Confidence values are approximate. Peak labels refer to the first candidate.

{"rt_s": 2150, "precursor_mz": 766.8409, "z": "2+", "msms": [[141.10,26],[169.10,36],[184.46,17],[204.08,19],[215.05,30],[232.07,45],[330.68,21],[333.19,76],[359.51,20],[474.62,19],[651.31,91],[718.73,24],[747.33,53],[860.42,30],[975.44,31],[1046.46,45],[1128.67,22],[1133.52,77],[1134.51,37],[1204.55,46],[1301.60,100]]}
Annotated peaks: 141.10 -> internal PA-CO, 169.10 -> internal PA, 204.08 -> a2, 232.07 -> b2, 333.19 -> y3, 651.31 -> y13++, 747.33 -> y7, 860.42 -> y8, 975.44 -> y9, 1133.52 -> y11, 1204.55 -> y12, 1301.60 -> y13
Possible sequences:
  AC(+57.02)PASADLNNADGTR - high
Mods: carbamidomethylation on C2
Theoretical neutral mass: 1531.6685 Da
Precursor error: -0.8 ppm
Bonds covered: 7 of 14
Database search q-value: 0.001
Precursor neutral mass: 1531.667 Da
Cleavage: one end was not made by the enzyme

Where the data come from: Enzyme: trypsin. Instrument: Q Exactive (fragmentation by HCD).